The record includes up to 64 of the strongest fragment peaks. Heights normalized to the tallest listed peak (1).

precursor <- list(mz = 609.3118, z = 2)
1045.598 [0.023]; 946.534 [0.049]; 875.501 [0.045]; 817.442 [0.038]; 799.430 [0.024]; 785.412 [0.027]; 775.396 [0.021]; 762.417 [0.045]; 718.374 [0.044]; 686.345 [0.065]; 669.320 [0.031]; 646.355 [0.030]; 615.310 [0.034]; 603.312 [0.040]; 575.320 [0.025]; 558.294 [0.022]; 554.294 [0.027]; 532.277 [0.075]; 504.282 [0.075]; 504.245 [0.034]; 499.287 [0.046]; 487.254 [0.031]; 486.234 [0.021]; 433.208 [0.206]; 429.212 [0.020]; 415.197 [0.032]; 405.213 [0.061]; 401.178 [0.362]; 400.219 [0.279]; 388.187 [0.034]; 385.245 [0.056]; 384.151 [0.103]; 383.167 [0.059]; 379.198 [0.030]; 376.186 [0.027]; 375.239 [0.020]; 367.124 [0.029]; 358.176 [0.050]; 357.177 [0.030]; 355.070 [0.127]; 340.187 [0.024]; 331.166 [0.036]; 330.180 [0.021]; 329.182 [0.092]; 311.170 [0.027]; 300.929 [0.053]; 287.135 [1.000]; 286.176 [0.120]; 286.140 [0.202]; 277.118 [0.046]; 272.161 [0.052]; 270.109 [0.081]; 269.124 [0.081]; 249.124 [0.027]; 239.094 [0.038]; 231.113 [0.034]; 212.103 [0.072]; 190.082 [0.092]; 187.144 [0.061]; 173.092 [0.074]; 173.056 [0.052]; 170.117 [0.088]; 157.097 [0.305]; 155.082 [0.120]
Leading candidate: GVEFVAK(hib)NPGN (prob. 90%)
Modified residues: hydroxyisobutyrylation on K7
Chemical formula: C54H84N14O18
Monoisotopic mass: 1216.6088 Da
Precursor error: +0.2 ppm
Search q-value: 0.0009
Residues whose order the peaks leave open: G1-V2, G10-N11
Assignments: 155.082 (internal PG) | 157.097 (b2) | 173.056 (y2-NH3) | 190.082 (y2) | 212.103 (internal NP) | 249.124 (internal EF-CO) | 269.124 (y3-H2O) | 270.109 (y3-NH3) | 277.118 (internal EF) | 286.140 (b3) | 286.176 (internal AK(hib)) | 287.135 (y3) | 329.182 (internal K(hib)N) | 358.176 (internal VEF-H2O) | 376.186 (internal VEF) | 383.167 (y4-H2O) | 384.151 (y4-NH3) | 385.245 (internal VAK(hib)) | 400.219 (b7-H2O^2) | 401.178 (y4) | 405.213 (a4) | 415.197 (b4-H2O) | 433.208 (b4) | 499.287 (internal VAK(hib)N) | 504.282 (a5) | 532.277 (b5) | 575.320 (a6) | 603.312 (b6) | 615.310 (y5) | 669.320 (y6-NH3) | 686.345 (y6) | 785.412 (y7) | 799.430 (b7-H2O) | 817.442 (b7)

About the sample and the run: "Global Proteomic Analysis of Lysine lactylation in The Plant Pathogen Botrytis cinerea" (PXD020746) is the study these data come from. Conditions of this sample: organism: Botrytis cinerea; strain: B05.10; material: mycelium; genotype: wild type; medium: YEPD; extract: anti-lactyllysine enriched tryptic peptides. The digestion used trypsin. The fragmentation method was HCD, and the measurements were made on Q Exactive HF.